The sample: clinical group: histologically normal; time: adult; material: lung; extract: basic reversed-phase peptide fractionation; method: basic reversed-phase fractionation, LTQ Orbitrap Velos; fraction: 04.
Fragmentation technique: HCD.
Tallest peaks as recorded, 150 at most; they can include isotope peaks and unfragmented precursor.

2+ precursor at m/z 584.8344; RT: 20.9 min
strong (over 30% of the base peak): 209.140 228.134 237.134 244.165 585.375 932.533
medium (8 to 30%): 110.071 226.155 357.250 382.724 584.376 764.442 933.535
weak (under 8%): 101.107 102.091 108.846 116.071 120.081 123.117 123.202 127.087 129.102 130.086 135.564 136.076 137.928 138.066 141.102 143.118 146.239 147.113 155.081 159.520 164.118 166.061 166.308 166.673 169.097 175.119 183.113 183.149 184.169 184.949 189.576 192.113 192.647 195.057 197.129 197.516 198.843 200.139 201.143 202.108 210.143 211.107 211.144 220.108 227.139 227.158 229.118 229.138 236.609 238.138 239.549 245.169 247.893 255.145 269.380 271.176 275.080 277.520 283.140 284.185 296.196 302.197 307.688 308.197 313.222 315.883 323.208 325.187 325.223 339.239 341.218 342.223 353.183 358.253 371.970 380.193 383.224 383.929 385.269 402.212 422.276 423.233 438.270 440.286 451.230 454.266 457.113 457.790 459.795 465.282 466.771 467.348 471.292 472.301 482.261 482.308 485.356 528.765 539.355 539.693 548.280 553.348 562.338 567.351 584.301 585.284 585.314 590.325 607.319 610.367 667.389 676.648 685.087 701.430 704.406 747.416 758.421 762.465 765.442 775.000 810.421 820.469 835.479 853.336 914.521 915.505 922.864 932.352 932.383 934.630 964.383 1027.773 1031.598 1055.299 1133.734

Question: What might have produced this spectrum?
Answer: HVPAPGGAPPIR (prob. 99%)

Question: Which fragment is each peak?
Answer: 110.071 = immonium H, 127.087 = int PG-28, 141.102 = int PA-28, 155.081 = int PG, 169.097 = int PA, 175.119 = y1, 183.149 = int PI-28, 197.129 = int VP, 209.140 = a2, 210.143 = a2 13C, 211.144 = int PI, 237.134 = b2, 238.138 = b2 13C, 271.176 = y2-17, 283.140 = int APGG, 308.197 = int PPI, 380.193 = int PAPGG, 382.724 = y8^2+, 383.224 = y8^2+ 13C, 451.230 = int PAPGGA, 465.282 = y4-17, 466.771 = y10^2+, 482.308 = y4, 553.348 = y5, 610.367 = y6, 667.389 = y7, 747.416 = y8-17, 764.442 = y8, 765.442 = y8 13C, 835.479 = y9, 915.505 = y10-17, 932.533 = y10, 933.535 = y10 13C, 1031.598 = y11

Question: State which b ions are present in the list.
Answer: b2.

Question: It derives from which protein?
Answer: Basement membrane-specific heparan sulfate proteoglycan core protein (HSPG2, P98160), residues 2819 to 2830.

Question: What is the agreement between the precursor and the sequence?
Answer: The calculated m/z equals 584.8329; accordingly, the error equals +2.5 ppm.

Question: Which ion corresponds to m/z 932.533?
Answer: m/z 932.533 is due to y10, that is, the last 10 residues (PAPGGAPPIR), charge 1+.